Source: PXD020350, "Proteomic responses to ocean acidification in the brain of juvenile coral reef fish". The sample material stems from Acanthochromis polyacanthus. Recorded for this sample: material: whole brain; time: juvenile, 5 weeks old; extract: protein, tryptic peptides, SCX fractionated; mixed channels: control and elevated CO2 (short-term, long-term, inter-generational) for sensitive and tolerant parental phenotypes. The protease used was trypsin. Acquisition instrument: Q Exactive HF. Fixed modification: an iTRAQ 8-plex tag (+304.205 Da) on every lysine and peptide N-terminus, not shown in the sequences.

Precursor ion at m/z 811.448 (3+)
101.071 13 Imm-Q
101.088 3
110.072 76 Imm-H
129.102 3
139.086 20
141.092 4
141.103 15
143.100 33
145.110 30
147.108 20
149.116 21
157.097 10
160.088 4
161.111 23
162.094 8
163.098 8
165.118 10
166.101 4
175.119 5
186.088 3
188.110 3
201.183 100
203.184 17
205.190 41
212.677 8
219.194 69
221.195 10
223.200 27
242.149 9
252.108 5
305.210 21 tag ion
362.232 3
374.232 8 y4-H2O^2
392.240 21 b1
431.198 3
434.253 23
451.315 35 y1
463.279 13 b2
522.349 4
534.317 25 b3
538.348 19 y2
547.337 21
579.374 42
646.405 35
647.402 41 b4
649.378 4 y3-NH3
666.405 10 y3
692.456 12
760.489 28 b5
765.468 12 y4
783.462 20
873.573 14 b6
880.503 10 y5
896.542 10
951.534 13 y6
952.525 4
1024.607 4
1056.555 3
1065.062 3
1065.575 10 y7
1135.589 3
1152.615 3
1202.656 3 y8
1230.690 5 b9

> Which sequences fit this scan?
SAALLLQNDHNADVQSK (99%)

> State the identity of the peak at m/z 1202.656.
At m/z 1202.656: y8, corresponding to the last 8 residues (HNADVQSK), charge 1+.

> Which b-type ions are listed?
b1, b2, b3, b4, b5, b6 and b9.